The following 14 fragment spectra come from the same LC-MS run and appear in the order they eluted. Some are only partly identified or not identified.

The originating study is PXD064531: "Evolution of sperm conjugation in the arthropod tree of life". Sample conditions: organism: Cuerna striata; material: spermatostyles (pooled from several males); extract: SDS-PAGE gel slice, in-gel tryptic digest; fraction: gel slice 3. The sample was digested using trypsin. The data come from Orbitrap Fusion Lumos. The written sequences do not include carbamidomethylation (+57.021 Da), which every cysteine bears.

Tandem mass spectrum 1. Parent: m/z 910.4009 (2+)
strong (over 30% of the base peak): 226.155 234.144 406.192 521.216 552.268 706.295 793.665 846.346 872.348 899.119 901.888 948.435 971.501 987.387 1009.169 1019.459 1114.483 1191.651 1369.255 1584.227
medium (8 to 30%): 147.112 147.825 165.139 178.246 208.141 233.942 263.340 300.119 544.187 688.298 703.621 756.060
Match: KPSDEDEANKGQN[Deamidated]GDSK, 0.98
Error: +0.3 ppm | Bonds covered: 9 of 16 | Protein: Uncharacterized protein (g.15511, A0A1B6GPT9)
Assigned peaks:
147.112  y1+
234.144  y2+
406.192  y4+
521.216  y5+
706.295  y7+
948.435  y9+
1019.459  y10+
846.346  y16++
226.155  b2+
872.348  b8+
1114.483  b10+
688.298  y7-H2O+
208.141  b2-H2O+
901.888  prec-NH3++
300.119  int PSD
544.187  int PSDED

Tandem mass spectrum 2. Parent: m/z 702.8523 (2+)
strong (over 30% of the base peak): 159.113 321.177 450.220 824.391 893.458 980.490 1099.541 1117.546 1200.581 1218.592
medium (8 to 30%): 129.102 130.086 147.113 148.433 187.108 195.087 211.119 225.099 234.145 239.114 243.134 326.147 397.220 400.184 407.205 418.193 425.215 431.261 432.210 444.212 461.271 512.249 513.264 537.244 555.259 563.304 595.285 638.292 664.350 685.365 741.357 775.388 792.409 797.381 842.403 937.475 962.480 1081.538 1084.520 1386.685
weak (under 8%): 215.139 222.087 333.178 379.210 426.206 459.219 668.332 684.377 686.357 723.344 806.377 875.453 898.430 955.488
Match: none found

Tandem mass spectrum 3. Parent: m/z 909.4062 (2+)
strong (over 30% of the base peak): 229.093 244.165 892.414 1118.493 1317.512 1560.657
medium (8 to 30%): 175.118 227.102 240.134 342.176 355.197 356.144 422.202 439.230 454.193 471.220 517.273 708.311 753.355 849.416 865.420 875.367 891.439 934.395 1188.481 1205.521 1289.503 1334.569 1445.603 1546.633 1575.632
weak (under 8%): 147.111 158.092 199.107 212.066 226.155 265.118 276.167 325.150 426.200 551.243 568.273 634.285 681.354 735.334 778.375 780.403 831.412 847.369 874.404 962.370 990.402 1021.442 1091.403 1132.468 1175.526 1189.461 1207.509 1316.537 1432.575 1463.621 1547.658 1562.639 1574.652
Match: KEPEESPSPESPEEPK with a sodium ion in place of a proton (+21.982 Da) (unlocalised), 0.90
Protein: Uncharacterized protein (g.16097, A0A1B6G5A7)
Assigned peaks:
147.111  y1+
244.165  y2+
708.311  y6+
934.395  y8+
1021.442  y9+
1118.493  y10+
1205.521  y11+
1334.569  y12+
1463.621  y13+
1560.657  y14+
355.197  b3+
1445.603  b13+
1574.652  b14+
226.155  y2-H2O+
551.243  y10-NH3++
1188.481  y11-NH3+
1316.537  y12-H2O+
240.134  b2-H2O+
356.144  int EPE

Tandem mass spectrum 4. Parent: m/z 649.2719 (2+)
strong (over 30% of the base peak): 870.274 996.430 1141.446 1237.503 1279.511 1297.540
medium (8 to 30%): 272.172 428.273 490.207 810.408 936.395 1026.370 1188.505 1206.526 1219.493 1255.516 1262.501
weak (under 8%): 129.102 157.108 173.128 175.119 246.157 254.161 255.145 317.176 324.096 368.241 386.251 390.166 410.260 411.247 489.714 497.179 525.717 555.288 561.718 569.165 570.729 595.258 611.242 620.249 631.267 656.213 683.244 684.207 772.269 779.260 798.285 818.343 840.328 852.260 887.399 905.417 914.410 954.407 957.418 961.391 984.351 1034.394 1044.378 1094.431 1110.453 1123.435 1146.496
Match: WDACEADRPR, carrying a sodium ion in place of a proton (+21.982 Da) at an undetermined site, 0.90
Protein: Amine oxidase domain-containing protein (g.28406, A0A1B6GBZ3)
Assigned peaks:
175.119  y1+
272.172  y2+
428.273  y3+
996.430  y8+
684.207  b5+
870.274  b7+
1026.370  b8+
1123.435  b9+
157.108  y1-H2O+
254.161  y2-H2O+
255.145  y2-NH3+
410.260  y3-H2O+
411.247  y3-NH3+
489.714  y8-H2O++
490.207  y8-NH3++
1094.431  y9-NH3+
852.260  b7-H2O+
656.213  a5+
1297.540  prec+

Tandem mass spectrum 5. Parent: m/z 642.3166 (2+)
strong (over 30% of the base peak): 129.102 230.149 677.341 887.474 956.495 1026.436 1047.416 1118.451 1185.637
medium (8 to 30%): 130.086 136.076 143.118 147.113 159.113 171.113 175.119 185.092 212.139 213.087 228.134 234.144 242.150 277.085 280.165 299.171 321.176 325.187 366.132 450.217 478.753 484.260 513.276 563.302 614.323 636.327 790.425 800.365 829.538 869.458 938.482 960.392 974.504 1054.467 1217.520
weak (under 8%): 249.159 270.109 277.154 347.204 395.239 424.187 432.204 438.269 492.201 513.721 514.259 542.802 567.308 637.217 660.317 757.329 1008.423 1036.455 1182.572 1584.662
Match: TKS[Phospho]PINLESSK, 0.99
Error: +1.3 ppm | Bonds covered: 10 of 10
Assigned peaks:
147.113  y1+
234.144  y2+
321.176  y3+
450.217  y4+
563.302  y5+
677.341  y6+
790.425  y7+
887.474  y8+
1054.467  y9+
1182.572  y10+
230.149  b2+
129.102  y1-H2O+
130.086  y1-NH3+
432.204  y4-H2O+
660.317  y6-NH3+
956.495  y9-H3PO4+
478.753  y9-H3PO4++
542.802  y10-H3PO4++
212.139  b2-H2O+
299.171  b3-H3PO4+
228.134  int IN
325.187  int PIN
438.269  int PINL
567.308  int PINLE

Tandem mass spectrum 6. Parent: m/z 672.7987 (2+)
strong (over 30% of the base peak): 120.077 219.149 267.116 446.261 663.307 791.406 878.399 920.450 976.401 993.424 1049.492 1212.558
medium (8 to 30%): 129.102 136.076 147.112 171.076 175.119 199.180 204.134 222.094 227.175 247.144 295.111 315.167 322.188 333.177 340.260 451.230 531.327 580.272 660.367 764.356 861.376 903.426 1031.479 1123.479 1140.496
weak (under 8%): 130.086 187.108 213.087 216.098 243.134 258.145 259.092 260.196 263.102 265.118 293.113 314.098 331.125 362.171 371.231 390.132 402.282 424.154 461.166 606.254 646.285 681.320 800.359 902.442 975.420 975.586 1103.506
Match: MYEEMEEVKR with an M+1 precursor, 0.90
Bonds covered: 8 of 9 | Protein: Cilia- and flagella-associated protein 53 (g.29101, A0A1B6EZ23)
Assigned peaks:
175.119  y1+
402.282  y3+
531.327  y4+
660.367  y5+
791.406  y6+
920.450  y7+
1049.492  y8+
1212.558  y9+
295.111  b2+
424.154  b3+
902.442  y7-H2O+
903.426  y7-NH3+
1031.479  y8-H2O+
267.116  a2+
390.132  int EEM
136.076  immonium Y

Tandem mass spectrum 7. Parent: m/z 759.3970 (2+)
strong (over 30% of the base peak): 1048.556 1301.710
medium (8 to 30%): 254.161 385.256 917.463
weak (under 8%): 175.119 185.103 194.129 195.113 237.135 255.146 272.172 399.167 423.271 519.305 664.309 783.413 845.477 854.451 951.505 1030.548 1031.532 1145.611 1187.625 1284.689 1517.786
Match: unknown

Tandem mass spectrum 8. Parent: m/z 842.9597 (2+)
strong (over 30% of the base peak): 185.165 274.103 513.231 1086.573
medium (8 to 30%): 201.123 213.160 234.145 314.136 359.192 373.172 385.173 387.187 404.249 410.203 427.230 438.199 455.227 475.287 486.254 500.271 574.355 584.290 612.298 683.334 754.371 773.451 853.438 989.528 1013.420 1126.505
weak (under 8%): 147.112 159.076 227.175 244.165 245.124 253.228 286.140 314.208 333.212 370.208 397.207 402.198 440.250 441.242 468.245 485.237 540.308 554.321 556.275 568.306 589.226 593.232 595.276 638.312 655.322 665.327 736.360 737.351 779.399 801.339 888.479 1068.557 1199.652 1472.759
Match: LVTGDIPTDAQVAAVSK, 0.99
Error: +0.3 ppm | Bonds covered: 13 of 16 | Protein: Citrate synthase (g.23397, A0A1B6FW63)
Assigned peaks:
147.112  y1+
234.145  y2+
333.212  y3+
404.249  y4+
475.287  y5+
574.355  y6+
773.451  y8+
888.479  y9+
989.528  y10+
1086.573  y11+
1199.652  y12+
1472.759  y15+
213.160  b2+
314.208  b3+
486.254  b5+
1068.557  y11-H2O+
468.245  b5-H2O+
185.165  a2+
274.103  int TGD
286.140  int GDI
314.136  int PTD
370.208  int AQVA
373.172  int VTGD
385.173  int PTDA
387.187  int TGDI
513.231  int PTDAQ
612.298  int PTDAQV

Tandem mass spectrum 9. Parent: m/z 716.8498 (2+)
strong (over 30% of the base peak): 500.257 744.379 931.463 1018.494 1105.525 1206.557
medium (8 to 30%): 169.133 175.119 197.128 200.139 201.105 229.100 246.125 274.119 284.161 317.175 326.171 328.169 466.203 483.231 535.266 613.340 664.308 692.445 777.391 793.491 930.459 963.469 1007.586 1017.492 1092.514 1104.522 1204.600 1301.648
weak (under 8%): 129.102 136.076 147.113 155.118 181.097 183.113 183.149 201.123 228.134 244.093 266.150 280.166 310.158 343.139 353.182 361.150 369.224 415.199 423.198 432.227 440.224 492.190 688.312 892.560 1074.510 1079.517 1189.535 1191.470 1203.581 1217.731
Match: MPVSSWMIPGGNR with an M+1 precursor, 0.99
Bonds covered: 8 of 12 | Protein: Uncharacterized protein (g.22826, A0A1B6GFY3)
Assigned peaks:
175.119  y1+
500.257  y5+
613.340  y6+
744.379  y7+
930.459  y8+
1017.492  y9+
1104.522  y10+
1203.581  y11+
229.100  b2+
328.169  b3+
415.199  b4+
688.312  b6+
483.231  y5-NH3+
310.158  b3-H2O+
201.105  a2+
266.150  int PVS-H2O
284.161  int PVS
343.139  int SSW-H2O
361.150  int SSW
492.190  int SSWM
931.463  y8+ M+1
1018.494  y9+ M+1
1105.525  y10+ M+1

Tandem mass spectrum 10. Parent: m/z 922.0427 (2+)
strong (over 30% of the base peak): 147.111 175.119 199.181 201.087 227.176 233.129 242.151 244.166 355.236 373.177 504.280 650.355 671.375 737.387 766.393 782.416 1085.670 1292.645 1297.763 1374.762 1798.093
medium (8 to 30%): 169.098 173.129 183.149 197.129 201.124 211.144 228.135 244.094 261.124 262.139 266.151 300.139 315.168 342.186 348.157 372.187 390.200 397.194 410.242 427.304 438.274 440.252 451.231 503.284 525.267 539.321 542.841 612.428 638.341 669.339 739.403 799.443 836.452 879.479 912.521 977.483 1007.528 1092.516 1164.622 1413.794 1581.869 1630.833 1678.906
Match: LLQIPITQVVSPDYKK with an M+1 precursor, 0.99
Bonds covered: 9 of 15 | Protein: J domain-containing protein (g.23900, A0A1B6F5N3)
Assigned peaks:
147.111  y1+
438.274  y3+
650.355  y5+
737.387  y6+
836.452  y7+
1164.622  y10+
1374.762  y12+
227.176  b2+
355.236  b3+
799.443  y14-H2O++
199.181  a2+
440.252  int PITQ
539.321  int PITQV

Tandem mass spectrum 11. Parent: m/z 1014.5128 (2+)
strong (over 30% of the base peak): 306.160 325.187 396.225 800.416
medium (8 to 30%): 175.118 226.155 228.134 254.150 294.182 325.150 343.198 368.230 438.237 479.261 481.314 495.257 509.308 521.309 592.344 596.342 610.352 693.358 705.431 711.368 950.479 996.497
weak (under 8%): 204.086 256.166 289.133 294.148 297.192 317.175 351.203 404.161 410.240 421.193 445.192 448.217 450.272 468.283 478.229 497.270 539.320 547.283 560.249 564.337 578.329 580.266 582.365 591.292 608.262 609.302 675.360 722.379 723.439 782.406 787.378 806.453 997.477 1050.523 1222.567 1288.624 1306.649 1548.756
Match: INLNHTLN[Deamidated]EQQIEWFK, 0.80 / anything else, 0.20
Assigned peaks:
294.182  y2+
609.302  y4+
722.379  y5+
1222.567  y9+
787.378  y12++
228.134  b2+
693.358  b6+
806.453  b7+
1050.523  b9+
1306.649  b11+
1548.756  b13+
591.292  y4-H2O+
438.237  b4-NH3+
675.360  b6-H2O+
1288.624  b11-H2O+

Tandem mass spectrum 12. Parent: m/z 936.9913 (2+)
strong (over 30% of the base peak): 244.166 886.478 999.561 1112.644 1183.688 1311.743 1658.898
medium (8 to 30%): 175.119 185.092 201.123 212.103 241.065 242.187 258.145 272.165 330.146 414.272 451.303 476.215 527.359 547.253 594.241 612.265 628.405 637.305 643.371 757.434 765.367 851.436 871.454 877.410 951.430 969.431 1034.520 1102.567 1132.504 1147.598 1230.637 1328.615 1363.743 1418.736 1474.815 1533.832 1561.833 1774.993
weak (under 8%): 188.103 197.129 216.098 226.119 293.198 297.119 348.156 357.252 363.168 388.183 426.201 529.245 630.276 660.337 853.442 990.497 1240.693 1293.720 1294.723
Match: KLS[Phospho]TSGDSLYLTLGLPK, 0.60 / KLST[Phospho]SGDSLYLTLGLPK, 0.25 / KLSTS[Phospho]GDSLYLTLGLPK, 0.10
Assigned peaks (top candidate):
244.166  y2+
357.252  y3+
414.272  y4+
527.359  y5+
628.405  y6+
1363.743  y13+
242.187  b2+
969.431  b9+
1132.504  b10+
1533.832  y15-H3PO4+
871.454  b9-H3PO4+
951.430  b9-H2O+
476.215  b9-H2O++
1034.520  b10-H3PO4+
1147.598  b11-H3PO4+
1328.615  b12-H2O+

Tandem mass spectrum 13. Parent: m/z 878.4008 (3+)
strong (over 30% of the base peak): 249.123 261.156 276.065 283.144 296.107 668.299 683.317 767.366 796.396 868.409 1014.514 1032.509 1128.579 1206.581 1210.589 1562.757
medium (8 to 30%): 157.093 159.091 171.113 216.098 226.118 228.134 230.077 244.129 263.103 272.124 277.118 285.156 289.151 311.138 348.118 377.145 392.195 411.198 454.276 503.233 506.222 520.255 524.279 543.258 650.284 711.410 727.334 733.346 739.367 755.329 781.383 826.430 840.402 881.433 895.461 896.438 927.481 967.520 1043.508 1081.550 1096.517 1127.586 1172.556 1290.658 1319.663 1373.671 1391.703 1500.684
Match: GVDCYFDNVGGEISSHVLYQMNK with an M+1 precursor, 0.99
Bonds covered: 11 of 22 | Protein: Prostaglandin reductase 1 (g.15694, A0A1B6H016)
Assigned peaks:
261.156  y2+
392.195  y3+
520.255  y4+
683.317  y5+
796.396  y6+
895.461  y7+
1032.509  y8+
1206.581  y10+
1319.663  y11+
1562.757  y14+
272.124  b3+
503.233  y4-NH3+
244.129  a3+
377.145  int FDN
411.198  int SSHV

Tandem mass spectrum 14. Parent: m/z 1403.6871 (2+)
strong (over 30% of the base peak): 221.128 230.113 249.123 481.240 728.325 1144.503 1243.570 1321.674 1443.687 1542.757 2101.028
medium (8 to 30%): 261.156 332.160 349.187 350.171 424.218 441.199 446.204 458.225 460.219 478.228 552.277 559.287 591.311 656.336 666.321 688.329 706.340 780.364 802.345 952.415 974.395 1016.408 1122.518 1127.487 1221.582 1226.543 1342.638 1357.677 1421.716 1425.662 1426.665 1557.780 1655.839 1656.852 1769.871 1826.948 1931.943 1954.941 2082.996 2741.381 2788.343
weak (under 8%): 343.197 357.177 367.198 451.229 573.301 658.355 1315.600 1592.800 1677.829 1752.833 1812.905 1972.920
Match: TFTQLDPAYNLVTVVGLGDNNAGYNK with a sodium ion in place of a proton (+21.982 Da) (unlocalised), 0.90
Protein: Cytosol aminopeptidase (g.25466, A0A1B6F785)
Assigned peaks:
261.156  y2+
424.218  y3+
481.240  y4+
552.277  y5+
666.321  y6+
780.364  y7+
974.395  y9+
1144.503  y11+
1243.570  y12+
1342.638  y13+
1443.687  y14+
1542.757  y15+
1655.839  y16+
1769.871  y17+
2101.028  y20+
249.123  b2+
350.171  b3+
478.228  b4+
591.311  b5+
706.340  b6+
1226.543  y12-NH3+
1425.662  y14-H2O+
1426.665  y14-NH3+
1752.833  y17-NH3+
332.160  b3-H2O+
460.219  b4-H2O+
573.301  b5-H2O+
688.329  b6-H2O+
221.128  a2+
230.113  int TQ
343.197  int TQL
357.177  int QLD
446.204  int PAYN
458.225  int TQLD
559.287  int PAYNL
658.355  int PAYNLV
1656.852  y16+ M+1